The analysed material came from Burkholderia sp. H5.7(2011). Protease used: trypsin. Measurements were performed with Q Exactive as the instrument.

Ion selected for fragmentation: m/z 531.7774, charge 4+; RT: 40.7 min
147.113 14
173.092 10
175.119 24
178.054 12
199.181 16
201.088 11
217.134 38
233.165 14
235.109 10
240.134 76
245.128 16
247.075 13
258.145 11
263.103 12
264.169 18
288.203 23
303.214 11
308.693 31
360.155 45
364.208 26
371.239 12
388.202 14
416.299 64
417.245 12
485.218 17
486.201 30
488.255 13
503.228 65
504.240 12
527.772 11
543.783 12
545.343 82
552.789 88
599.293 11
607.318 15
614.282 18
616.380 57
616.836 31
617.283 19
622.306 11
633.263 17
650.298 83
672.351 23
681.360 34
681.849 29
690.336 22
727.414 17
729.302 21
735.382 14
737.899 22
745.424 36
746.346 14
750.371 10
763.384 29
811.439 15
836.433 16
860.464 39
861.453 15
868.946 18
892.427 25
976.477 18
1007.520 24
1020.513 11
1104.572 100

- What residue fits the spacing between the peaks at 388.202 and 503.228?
  Subtraction gives 115.026, which matches the residue mass of aspartate (D) (115.027).

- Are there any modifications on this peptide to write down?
  No.

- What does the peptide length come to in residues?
  18 residues in total.

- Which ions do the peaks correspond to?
  1104.57 is y(9), 552.79 is y(9)^2, 650.30 is b(6), 545.34 is y(4), 240.13 is b(3)-NH3, 503.23 is b(5), 416.30 is y(3), 616.38 is y(5), 360.16 is internal PFD, 217.13 is internal PF-CO, 745.42 is y(6), 681.36 is y(11)^2, 616.84 is y(10)^2, 308.69 is y(5)^2, 486.20 is b(5)-NH3, 763.38 is b(7), 364.21 is y(6)-H2O^2, 892.43 is b(8), 1007.52 is y(8), 672.35 is y(11)-H2O^2, 737.90 is y(12)^2, 690.34 is b(12)^2, 868.95 is y(14)^2, 264.17 is y(4)-H2O^2, 485.22 is b(5)-H2O, 727.41 is y(6)-H2O, 245.13 is internal PF, 811.44 is y(13)^2, 147.11 is y(1), 388.20 is b(4), 735.38 is a(7), 247.08 is internal MD, 263.10 is internal DF, 543.78 is y(9)-H2O^2, 1020.51 is b(9), 622.31 is a(6), 303.21 is y(2), 258.15 is internal EK, 201.09 is internal EA, 173.09 is internal EA-CO, 235.11 is internal DF-CO

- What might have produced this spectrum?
  KGAMDFIEKPFDEAELRK (secure)

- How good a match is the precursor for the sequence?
  +3.9 ppm, based on a calculated m/z of 531.7753.

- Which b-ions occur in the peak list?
  b4, b5, b6, b7, b8, b9 and b12.